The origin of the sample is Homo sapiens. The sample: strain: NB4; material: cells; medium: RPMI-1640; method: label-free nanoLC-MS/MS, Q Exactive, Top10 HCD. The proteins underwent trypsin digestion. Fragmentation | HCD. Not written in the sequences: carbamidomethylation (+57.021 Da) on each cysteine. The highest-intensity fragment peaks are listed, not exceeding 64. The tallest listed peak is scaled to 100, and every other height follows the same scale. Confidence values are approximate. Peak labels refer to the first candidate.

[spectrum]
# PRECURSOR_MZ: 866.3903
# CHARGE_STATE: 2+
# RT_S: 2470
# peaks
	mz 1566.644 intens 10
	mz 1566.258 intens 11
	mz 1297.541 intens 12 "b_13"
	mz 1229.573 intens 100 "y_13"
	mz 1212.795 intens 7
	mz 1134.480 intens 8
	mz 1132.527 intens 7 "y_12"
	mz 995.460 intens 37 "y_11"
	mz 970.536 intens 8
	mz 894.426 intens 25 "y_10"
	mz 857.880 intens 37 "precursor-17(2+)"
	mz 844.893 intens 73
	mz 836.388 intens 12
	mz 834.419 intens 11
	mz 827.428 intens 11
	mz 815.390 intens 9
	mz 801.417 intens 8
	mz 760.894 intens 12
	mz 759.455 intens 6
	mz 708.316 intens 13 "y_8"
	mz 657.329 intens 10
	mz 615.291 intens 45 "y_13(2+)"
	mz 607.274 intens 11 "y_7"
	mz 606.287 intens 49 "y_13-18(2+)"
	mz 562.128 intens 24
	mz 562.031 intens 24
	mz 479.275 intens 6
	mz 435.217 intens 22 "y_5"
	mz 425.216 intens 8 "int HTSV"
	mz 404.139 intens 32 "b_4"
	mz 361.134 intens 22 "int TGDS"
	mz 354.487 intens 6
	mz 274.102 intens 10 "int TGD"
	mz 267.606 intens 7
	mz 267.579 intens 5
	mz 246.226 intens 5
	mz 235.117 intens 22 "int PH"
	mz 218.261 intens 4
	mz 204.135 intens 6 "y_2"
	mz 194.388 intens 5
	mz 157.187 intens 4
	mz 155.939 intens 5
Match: [+43.0058]-STGDVPHTSVTGDSGSGK, 0.99
Modified residues: carbamylation on the N-terminus
Elemental formula: C68H110N22O31
Monoisotopic mass: 1730.7707 Da
Precursor error: -2.7 ppm
Cleavages seen: 9 of 17
Source protein: Ubiquitin carboxyl-terminal hydrolase 8 (USP8, P40818)
Location: 584-601
Neutral mass: 1730.766 Da